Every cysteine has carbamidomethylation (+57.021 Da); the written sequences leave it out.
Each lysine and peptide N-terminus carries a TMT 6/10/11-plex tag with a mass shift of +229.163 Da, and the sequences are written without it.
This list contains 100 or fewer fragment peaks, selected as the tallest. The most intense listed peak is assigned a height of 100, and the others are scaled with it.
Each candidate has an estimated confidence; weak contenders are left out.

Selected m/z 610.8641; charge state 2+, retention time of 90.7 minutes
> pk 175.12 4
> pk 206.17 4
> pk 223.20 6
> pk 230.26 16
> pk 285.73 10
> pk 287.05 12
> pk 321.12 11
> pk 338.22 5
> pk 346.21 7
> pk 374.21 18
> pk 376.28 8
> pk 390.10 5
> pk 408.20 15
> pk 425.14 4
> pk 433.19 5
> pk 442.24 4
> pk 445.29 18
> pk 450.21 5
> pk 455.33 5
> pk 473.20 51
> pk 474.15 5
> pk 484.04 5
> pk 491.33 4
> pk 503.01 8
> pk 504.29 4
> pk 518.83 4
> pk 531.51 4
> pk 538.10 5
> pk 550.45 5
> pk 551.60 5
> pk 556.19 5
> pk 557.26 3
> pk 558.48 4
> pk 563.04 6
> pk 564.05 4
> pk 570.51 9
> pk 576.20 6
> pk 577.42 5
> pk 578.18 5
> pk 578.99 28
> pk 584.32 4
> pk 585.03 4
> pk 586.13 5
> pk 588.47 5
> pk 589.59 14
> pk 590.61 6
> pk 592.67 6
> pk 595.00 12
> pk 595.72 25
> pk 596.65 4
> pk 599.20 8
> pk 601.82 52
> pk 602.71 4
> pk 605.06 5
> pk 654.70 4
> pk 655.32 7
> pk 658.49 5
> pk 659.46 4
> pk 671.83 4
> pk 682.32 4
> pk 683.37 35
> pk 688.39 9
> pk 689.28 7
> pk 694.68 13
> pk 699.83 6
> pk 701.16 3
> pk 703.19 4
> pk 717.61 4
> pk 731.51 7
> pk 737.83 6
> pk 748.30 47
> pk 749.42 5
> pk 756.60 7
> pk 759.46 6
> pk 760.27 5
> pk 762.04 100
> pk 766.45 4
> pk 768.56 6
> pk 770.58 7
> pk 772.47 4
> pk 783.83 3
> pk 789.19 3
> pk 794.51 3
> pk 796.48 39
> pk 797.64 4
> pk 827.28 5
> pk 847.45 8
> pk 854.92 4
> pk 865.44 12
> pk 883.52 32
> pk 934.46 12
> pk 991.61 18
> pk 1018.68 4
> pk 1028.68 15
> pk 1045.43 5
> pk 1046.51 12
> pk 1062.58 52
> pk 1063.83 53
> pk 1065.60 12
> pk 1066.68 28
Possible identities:
1. GSVPLLSYR [99%]
Modifications: only the fixed ones | Error: +0.7 ppm | Explained intensity: 36% | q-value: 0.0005 | Source protein: CATSPERD/E C-terminal domain-containing protein (PAPYR_2962, A0ABQ8UTP0) | Protein positions: 413-421 | Residues whose order the peaks leave open: P4-L5
Marked peaks: y1+ 175.12, b1+ 287.05, y2-NH3+ 321.12, y2+ 338.22, a2+ 346.21, b2+ 374.21, y3-NH3+ 408.20, y3+ 425.14, a3+ 445.29, b3+ 473.20, b3+ 13C 474.15, p-H2O++ 601.82, b5+ 683.37, y6+ 748.30, y6+ 13C 749.42, b6+ 796.48, b6+ 13C 797.64, y7+ 847.45, b7-H2O+ 865.44, b7+ 883.52, y8+ 934.46, b8+ 1046.51

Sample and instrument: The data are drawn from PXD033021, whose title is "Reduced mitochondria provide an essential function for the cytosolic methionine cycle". Sample origin: Paratrimastix pyriformis. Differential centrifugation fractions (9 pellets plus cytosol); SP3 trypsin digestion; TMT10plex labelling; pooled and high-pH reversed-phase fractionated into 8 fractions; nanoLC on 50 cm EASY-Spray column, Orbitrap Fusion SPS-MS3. Sample details: material: cells; tmt channels: differential centrifugation subcellular fractions (LOPIT). Enzymatic digestion was performed using trypsin. The spectra come from Orbitrap Fusion, and fragmentation was by CID. Fragment m/z values are accurate only to about 0.5.